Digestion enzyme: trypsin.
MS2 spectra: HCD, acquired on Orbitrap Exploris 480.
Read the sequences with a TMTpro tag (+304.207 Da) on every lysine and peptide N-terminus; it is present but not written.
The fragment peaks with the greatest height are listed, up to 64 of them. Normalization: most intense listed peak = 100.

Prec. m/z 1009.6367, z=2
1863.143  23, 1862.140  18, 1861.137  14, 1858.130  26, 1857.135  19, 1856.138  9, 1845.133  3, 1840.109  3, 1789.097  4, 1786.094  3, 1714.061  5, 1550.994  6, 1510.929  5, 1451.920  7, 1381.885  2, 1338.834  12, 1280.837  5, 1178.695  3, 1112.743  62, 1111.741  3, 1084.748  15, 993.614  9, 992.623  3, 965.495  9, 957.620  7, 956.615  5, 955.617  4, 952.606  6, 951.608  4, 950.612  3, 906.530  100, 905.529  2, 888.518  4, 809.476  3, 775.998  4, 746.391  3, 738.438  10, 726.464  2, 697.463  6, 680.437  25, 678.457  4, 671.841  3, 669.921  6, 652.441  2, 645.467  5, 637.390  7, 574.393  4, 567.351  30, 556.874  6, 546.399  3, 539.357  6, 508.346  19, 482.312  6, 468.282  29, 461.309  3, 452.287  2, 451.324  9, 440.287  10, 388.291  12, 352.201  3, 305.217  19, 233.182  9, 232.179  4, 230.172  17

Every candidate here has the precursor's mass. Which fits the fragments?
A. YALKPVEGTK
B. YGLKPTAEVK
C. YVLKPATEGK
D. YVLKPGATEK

Option C. Compare the matched b and y ions: 6 for A, 4 for B, 19 for C and 13 for D.

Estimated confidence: 99%
Ions assigned:
305.217,whole tag
440.287,a1
451.324,y1
468.282,b1
508.346,y2
539.357,a2
546.399,internal LK
567.351,b2
637.390,y3
645.467,internal VLK
652.441,a3
669.921,y7^2
680.437,b3
726.464,y8^2
738.438,y4
775.998,y9^2
809.476,y5
888.518,y6-H2O
906.530,y6
1084.748,a4
1112.743,b4
1280.837,b6
1338.834,y7
1381.885,b7
1451.920,y8
1510.929,b8
1550.994,y9